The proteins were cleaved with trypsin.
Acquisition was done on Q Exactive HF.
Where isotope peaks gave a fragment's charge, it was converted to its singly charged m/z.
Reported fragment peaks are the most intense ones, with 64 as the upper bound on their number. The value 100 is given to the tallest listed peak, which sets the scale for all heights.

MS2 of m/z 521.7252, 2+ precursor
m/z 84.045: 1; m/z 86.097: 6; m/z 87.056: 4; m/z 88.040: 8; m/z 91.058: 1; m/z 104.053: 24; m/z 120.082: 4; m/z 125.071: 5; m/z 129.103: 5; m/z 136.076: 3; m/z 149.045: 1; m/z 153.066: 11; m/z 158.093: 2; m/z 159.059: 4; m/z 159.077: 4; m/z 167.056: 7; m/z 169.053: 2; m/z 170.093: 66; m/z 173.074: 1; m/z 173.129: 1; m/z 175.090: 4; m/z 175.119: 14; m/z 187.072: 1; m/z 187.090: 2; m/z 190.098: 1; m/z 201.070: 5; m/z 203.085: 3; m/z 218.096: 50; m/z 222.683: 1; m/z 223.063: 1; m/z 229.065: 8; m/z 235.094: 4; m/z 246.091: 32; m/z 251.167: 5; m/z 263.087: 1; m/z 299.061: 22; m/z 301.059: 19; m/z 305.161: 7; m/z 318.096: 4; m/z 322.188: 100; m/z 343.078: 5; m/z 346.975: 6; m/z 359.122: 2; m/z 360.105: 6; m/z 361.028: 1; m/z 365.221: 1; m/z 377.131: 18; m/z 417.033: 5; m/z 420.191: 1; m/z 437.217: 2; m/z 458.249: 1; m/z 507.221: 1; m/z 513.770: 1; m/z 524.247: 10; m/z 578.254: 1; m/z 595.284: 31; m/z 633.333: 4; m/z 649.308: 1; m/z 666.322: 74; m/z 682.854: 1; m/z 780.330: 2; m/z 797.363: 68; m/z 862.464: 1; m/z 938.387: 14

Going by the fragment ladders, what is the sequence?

The neutral mass is 1041.436 Da for the 2+ precursor at m/z 521.7252.

y ions, from the C-terminus, starting at water plus a proton (19.018):
y1 175.119: +156.101 = R
y2 322.188: +147.069 = F
y3 437.217: +115.029 = D
y4 524.247: +87.030 = S
y5 595.284: +71.037 = A
y6 666.322: +71.038 = A
y7 797.363: +131.041 = M
Last y -> MH+ (whole peptide): 245.08 = a gap consistent with M + N

The b ions, taken from the N-terminus, build up from a proton (1.007):
b2 246.091: +245.084 = a gap consistent with M + N
b3 377.131: +131.040 = M

That gives [gap 245.084]MAASDFR; these steps do not settle the rest.

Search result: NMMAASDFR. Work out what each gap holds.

NM accounts for the 245.084 gap (calc. 245.083).
The whole peptide comes to 1041.437 Da, against 1041.436 measured.

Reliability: 0.99
Assigned peaks:
87.06	a1
88.04	D immonium
104.05	M immonium
120.08	F immonium
158.09	y1-NH3
159.08	int AS
175.09	int MA-CO
175.12	y1
203.09	int MA
218.10	a2
229.07	b2-NH3
235.09	int MM-CO
246.09	b2
263.09	int MM
305.16	y2-NH3
322.19	y2
359.12	b3-H2O
360.11	b3-NH3
377.13	b3
420.19	y3-NH3
437.22	y3
507.22	y4-NH3
524.25	y4
578.25	y5-NH3
595.28	y5
666.32	y6
780.33	y7-NH3
797.36	y7